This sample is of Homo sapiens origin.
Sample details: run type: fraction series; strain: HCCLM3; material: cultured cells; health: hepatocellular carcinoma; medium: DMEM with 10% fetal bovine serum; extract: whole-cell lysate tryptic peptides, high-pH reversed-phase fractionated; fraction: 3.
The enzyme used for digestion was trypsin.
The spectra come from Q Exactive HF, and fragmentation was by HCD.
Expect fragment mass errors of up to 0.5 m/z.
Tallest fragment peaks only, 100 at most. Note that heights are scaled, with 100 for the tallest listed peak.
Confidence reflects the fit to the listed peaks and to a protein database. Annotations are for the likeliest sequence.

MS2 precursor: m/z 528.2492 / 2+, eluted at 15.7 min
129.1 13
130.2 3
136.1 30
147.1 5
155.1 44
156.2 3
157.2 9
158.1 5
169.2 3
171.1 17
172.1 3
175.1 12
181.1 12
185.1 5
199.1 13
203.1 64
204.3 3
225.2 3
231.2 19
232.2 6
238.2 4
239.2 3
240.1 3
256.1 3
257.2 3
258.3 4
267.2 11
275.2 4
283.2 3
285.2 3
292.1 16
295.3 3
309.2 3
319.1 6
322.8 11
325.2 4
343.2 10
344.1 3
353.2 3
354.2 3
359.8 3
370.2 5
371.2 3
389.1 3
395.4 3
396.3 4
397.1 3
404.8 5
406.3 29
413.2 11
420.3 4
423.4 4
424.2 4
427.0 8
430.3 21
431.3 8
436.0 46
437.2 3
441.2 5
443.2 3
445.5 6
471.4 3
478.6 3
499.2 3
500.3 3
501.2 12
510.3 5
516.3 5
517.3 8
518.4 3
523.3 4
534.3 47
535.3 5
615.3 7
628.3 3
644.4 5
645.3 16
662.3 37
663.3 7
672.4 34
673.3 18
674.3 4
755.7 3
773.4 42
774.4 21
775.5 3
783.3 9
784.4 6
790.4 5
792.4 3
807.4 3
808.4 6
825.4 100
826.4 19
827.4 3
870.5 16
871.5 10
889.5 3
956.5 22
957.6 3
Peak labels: y7 at 825.4, a2 at 203.1, y5 at 534.3, y6 at 662.3, immonium Y at 136.1, y4 at 406.3, y8 at 956.5, y7 isotope at 826.4, b2 at 231.2, y6-NH3 at 645.3, y1 at 175.1, y7++ at 413.2, y6-H2O++ at 322.8, y1-H2O at 157.2, y5-NH3 at 517.3, y6 isotope at 663.3, y7-NH3 at 808.4, y3 at 319.1, y5-H2O at 516.3, y5 isotope at 535.3, y6-H2O at 644.4, y8 isotope at 957.6, y5-NH3 isotope at 518.4
Sequences that fit:
- VMYQQSSGR 0.99
Calculated mass: 1054.4866 Da
Bond coverage: 7 of 8
From protein: Mammalian ependymin-related protein 1 (EPDR1, Q9UM22)
Organism: Homo sapiens
Specificity: one end was not made by the enzyme